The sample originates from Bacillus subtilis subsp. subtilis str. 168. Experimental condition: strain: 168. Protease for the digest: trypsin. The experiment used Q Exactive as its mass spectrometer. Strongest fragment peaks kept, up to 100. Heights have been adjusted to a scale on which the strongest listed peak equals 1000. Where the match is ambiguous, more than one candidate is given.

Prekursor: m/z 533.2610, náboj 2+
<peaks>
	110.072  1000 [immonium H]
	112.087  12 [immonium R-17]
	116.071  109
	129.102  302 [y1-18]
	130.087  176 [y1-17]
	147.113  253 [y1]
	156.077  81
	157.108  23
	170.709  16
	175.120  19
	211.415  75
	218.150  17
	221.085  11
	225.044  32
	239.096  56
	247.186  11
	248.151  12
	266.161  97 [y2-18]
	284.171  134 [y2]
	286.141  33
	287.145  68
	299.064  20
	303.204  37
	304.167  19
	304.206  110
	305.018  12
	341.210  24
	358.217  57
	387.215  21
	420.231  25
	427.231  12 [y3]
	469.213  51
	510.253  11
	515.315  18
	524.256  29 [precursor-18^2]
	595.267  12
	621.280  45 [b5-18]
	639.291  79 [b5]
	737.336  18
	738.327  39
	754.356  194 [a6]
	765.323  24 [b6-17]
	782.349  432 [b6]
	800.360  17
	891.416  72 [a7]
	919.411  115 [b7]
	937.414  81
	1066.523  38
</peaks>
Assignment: RYSMTE(+14.02)HK (40%)
Precursor neutral mass: 1064.507 Da